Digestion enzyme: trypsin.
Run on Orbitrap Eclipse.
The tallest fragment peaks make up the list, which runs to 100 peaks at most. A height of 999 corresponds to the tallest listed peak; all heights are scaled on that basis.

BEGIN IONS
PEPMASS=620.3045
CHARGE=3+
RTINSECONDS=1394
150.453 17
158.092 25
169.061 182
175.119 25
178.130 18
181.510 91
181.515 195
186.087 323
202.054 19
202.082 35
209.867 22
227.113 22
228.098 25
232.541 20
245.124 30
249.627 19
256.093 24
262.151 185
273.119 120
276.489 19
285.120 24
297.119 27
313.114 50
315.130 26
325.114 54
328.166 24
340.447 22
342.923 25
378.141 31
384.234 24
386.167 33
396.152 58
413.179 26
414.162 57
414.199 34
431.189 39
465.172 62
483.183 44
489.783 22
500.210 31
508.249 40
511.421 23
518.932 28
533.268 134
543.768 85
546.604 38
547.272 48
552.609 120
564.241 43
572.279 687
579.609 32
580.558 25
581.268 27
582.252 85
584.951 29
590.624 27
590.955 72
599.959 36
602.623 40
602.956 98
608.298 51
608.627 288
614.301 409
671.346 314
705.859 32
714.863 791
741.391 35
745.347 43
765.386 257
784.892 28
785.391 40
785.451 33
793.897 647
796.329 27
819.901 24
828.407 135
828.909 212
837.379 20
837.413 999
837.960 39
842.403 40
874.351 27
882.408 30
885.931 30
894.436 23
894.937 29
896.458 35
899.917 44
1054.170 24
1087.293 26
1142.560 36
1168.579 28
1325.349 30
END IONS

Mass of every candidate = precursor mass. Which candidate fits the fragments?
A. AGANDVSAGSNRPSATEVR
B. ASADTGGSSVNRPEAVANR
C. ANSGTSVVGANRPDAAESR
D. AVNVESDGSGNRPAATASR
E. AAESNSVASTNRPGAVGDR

C

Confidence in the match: high
Fragment matches:
  158.092 a_2+
  169.061 b_2-NH3+
  175.119 y_1+
  186.087 b_2+
  202.082 int(NS)
  245.124 a_3+
  256.093 b_3-NH3+
  262.151 y_2+
  273.119 b_3+
  313.114 b_4-NH3+
  413.179 b_5-H2O+
  414.162 b_5-NH3+
  431.189 b_5+
  500.210 b_6-H2O+
  508.249 y_9++
  533.268 y_5+
  543.768 y_10++
  572.279 y_11++
  614.301 prec-H2O+++
  671.346 y_13++
  705.859 y_14-H2O++
  714.863 y_14++
  745.347 y_7+
  765.386 y_15++
  784.892 y_16-H2O++
  785.391 y_16-NH3++
  793.897 y_16++
  828.407 y_17-H2O++
  828.909 y_17-H2O++ M+1
  837.413 y_17++
  894.436 y_18++
  894.937 y_18++ M+1